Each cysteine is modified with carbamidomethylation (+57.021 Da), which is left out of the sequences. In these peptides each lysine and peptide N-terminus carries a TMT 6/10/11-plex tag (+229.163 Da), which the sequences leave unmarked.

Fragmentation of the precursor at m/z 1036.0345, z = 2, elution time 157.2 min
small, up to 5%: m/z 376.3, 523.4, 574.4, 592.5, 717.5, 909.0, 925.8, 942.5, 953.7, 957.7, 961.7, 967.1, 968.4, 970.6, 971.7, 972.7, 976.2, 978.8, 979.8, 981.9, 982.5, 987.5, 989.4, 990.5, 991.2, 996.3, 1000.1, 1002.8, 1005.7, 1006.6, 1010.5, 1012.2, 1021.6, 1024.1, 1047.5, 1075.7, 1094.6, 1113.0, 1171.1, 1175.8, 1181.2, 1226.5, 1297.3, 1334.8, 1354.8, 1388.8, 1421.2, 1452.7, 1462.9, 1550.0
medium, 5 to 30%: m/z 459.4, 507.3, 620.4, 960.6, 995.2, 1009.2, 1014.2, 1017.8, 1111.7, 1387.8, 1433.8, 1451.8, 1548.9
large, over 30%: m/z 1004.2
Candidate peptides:
1. SW[Trp->Kynurenin]LPQDCTLVDM[Oxidation]K [85%]
Mods: oxidation to kynurenine on W2 and oxidation on M12
Formula: C84[13C]8H149N19[15N]2O28S2
Precursor error: +0.6 ppm
Explained intensity: 29%
Backbone bonds with an ion: 7 of 12
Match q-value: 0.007
Protein: Bifunctional phosphoribosylaminoimidazole carboxylase/phosphoribosylaminoimidazole succinocarboxamide synthetase (Paics, Q9DCL9)
Protein positions: 179-191
Protein's organism: Mus musculus
Order taken from the database: S1-W2, Q5-D6, C7-L9, V10-D11
Fragment annotation: 1451.8 [y10], 960.6 [b6], 1548.9 [b11], 620.4 [b3], 1111.7 [y7], 507.3 [b2], 961.7 [b6 iso1], 717.5 [b4], 592.5 [a3], 1452.7 [y10 iso1], 1094.6 [y7-NH3], 1334.8 [b9], 523.4 [y2], 942.5 [b6-H2O], 376.3 [y1], 1550.0 [b11 iso1], 1354.8 [y9]

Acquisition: This one is from Mus musculus. Protein digestion was performed with trypsin. Recorded with CID fragmentation (instrument: Orbitrap Fusion Lumos). Expect fragment mass errors of up to 0.5 m/z.